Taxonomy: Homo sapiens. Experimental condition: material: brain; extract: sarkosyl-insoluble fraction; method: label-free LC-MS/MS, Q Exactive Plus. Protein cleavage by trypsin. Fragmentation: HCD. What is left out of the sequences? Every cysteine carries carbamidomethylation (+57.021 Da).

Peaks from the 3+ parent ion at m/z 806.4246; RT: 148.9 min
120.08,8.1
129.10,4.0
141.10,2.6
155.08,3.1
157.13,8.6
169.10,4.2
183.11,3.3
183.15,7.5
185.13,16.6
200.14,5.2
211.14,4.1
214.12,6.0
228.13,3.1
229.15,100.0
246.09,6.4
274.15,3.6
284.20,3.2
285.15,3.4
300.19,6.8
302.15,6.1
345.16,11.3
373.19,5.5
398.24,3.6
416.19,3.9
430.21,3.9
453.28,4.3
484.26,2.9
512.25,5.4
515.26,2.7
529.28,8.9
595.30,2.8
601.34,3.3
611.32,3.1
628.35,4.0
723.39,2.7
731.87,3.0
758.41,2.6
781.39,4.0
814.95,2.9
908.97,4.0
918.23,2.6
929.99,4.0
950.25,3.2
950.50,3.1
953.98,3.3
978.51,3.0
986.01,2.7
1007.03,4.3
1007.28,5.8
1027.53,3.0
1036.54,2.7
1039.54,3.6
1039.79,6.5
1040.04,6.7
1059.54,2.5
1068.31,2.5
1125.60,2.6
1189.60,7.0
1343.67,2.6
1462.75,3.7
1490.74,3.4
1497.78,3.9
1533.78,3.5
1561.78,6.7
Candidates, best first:
#1 LAVNMVPFPRLHFFM[Oxidation]PGFAPL	0.70
#2 LAVNMVP[Oxidation]FPRLHFFMPGFAPL	0.15
#3 LAVNMVPFP[Oxidation]RLHFFMPGFAPL	0.10
The fragments leave the site open.
Precursor neutral mass: 2416.252 Da
Identified fragments for the leading candidate:
229.15 y2
300.19 y3
601.34 y6
185.13 b2
284.20 b3
398.24 b4
529.28 b5
628.35 b6
908.97 b15(2+)
986.01 b17(2+)
1059.54 b18(2+)
211.14 y2-H2O
978.51 y9-CH4SO
512.25 b5-NH3
611.32 b6-NH3
157.13 a2
141.10 int(AP-CO)
155.08 int(PG)
169.10 int(AP)
214.12 int(VN)
246.09 int(NM)
285.15 int(AVN)
302.15 int(PGF)
345.16 int(VNM)
373.19 int(PGFA)
416.19 int(AVNM)
120.08 imm. F